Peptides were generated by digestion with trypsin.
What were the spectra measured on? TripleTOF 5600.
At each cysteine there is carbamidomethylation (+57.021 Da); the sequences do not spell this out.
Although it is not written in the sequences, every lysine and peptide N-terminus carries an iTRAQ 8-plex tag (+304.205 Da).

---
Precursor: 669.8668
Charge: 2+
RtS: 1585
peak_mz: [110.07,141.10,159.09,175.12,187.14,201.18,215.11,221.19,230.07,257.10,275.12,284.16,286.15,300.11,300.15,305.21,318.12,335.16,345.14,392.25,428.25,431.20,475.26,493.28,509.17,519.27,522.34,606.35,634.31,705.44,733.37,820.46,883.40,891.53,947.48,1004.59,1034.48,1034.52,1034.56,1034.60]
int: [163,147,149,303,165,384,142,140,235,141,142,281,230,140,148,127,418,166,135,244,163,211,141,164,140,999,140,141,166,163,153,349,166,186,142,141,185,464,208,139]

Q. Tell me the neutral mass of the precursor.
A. Computed: 1337.719 Da. Method: (m/z − 1.00728) × 2.

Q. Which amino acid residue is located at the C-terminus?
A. Arginine, written R.

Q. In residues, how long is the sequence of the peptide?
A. 9 residues in total.

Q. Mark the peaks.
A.
175.12: y(1)
519.27: y(4)
733.37: y(6)
947.48: y(8)
392.25: b(1)
493.28: b(2)
705.44: b(4)
820.46: b(5)
891.53: b(6)
1004.59: b(7)
318.12: y(2)-NH3
305.21: tag ion

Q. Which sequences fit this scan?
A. STLVDALCR (secure)

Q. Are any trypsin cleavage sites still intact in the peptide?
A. No site was missed.

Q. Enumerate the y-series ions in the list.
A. y1, y4, y6 and y8.

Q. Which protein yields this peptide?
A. Tripeptidyl-peptidase 2 (Tpp2, Q64560), residues 1118 to 1126.

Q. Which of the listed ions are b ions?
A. b1, b2, b4, b5, b6 and b7.